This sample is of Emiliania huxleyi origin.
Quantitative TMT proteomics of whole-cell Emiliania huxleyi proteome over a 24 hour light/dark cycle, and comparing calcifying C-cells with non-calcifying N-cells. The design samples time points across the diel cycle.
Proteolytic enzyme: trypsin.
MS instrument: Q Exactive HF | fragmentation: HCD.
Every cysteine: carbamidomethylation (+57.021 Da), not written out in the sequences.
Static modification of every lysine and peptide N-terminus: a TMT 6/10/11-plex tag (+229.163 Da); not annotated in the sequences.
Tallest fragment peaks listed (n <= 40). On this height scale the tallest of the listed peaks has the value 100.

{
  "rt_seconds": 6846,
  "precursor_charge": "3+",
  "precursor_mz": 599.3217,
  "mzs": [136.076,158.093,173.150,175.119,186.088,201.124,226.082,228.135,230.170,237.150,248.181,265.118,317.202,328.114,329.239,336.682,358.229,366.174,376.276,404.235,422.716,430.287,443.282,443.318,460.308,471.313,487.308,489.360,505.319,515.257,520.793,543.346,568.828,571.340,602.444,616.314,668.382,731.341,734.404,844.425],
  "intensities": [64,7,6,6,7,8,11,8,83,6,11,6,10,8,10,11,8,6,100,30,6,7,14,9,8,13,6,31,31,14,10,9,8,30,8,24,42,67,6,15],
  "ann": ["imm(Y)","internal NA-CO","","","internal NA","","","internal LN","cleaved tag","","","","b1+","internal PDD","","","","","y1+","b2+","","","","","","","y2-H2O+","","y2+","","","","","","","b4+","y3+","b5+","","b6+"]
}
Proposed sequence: SSPDDLNAVYEK
Confidence: 0.99
Also possible: -
Mods: only the fixed ones | Molecular formula: C73[13C]8H128N16[15N]2O27 | Bond coverage: 8 of 11 | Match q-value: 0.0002